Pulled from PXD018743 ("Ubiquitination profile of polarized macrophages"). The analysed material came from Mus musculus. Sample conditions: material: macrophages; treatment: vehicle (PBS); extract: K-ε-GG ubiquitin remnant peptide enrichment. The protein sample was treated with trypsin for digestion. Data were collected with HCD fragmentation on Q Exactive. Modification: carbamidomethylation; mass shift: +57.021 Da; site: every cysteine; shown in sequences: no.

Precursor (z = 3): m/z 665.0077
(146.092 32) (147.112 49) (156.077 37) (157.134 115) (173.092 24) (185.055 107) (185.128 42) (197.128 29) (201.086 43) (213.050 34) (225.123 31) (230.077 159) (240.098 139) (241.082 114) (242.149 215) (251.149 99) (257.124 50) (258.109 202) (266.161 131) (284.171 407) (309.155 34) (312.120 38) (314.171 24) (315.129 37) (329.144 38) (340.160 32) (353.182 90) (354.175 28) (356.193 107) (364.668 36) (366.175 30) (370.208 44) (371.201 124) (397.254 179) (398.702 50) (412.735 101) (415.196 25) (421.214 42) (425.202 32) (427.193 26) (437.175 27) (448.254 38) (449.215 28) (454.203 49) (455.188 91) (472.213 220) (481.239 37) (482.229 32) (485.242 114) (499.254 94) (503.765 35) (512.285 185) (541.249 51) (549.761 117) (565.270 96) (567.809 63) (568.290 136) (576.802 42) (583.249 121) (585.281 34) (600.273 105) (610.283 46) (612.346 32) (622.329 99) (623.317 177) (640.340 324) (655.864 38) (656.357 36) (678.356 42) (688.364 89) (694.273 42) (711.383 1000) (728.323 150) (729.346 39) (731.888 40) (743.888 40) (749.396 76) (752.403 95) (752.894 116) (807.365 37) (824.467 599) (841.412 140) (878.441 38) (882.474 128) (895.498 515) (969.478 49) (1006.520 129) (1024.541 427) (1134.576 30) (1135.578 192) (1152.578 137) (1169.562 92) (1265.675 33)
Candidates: {"DNK(gg)QQLQEALAQDLHK": "99%"}
PTMs: a diglycine remnant of ubiquitin on K3
Chemical formula: C83H137N27O30
Calculated monoisotopic mass: 1992.0025 Da
Precursor mass error: -0.6 ppm
Bonds covered: 14 of 15
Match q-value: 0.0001
Neutral mass: 1992.001 Da
Residues whose order the peaks leave open: D1-N2
Peak identities:
y6 711.383
y7 824.467
y8 895.498
y9 1024.541
y2 284.171
y5 640.340
b3 472.213
int QL 242.149
int QE 258.109
y10-NH3 1135.578
y4 512.285
y3 397.254
y5-NH3 623.317
b2 230.077
b5 728.323
b6 841.412
int QE-H2O 240.098
y10-NH3²⁺ 568.290
y2-H2O 266.161
y9-H2O 1006.520
y14²⁺ 882.474
int K(gg)Q 371.201
b4-NH3 583.249
b8²⁺ 549.761
y13-NH3²⁺ 752.894
int AL-CO 157.134
b7²⁺ 485.242
y6²⁺ 356.193
b4 600.273
y7²⁺ 412.735
int LH 251.149
y5-H2O 622.329
y13-H2O²⁺ 752.403
int QLQE 499.254
b9 1169.562
b3-NH3 455.188
y12-H2O²⁺ 688.364
y10-H2O²⁺ 567.809
b8-NH3²⁺ 541.249
int QQ 257.124
b3-H2O 454.203
y1 147.112
b7 969.478
int QQL 370.208
int EA 201.086
int AL 185.128
b6²⁺ 421.214
y10²⁺ 576.802
y8²⁺ 448.254
int QEA 329.144
int AQD 315.129
b5²⁺ 364.668
y9-H2O²⁺ 503.765
b9²⁺ 585.281
b2-NH3 213.050
y11 1265.675
int K(gg)QQL 612.346
int DLH 366.175
y10-H2O 1134.576
int EAL 314.171
int EA-CO 173.092